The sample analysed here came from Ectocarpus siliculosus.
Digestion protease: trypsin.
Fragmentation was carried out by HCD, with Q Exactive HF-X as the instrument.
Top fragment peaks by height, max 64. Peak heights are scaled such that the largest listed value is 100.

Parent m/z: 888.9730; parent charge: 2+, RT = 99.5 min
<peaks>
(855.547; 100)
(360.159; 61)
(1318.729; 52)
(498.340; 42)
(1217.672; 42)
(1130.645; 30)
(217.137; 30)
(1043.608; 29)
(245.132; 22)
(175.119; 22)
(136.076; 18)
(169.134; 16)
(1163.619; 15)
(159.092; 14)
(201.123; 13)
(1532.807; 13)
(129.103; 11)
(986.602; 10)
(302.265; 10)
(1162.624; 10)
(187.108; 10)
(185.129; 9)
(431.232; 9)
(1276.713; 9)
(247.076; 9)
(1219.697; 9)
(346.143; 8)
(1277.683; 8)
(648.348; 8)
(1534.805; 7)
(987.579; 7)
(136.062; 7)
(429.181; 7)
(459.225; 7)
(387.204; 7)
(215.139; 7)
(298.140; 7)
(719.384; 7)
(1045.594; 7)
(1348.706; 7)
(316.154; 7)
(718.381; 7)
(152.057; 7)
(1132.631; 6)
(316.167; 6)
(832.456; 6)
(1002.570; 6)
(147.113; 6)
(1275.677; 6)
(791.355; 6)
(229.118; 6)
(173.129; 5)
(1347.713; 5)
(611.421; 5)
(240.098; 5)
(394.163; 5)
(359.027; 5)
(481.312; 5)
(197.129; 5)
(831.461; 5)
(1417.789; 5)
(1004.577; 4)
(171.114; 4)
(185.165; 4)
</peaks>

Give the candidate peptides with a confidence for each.
#1 IMDVTSSGMPFLPLLR	high, 99%

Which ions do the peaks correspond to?
int. VT-CO (173.13), y(1) (175.12), int. VT (201.12), a(2) (217.14), b(2) (245.13), int. MD (247.08), int. DVT-H2O (298.14), int. DVT (316.15), int. MDV (346.14), b(3) (360.16), a(4) (431.23), b(4) (459.23), y(4)-NH3 (481.31), y(4) (498.34), y(5) (611.42), b(8) (791.36), y(7) (855.55), y(9) (1043.61), y(10) (1130.65), y(11) (1217.67), y(12) (1318.73), y(13) (1417.79), y(14) (1532.81)

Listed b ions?
b2, b3, b4 and b8.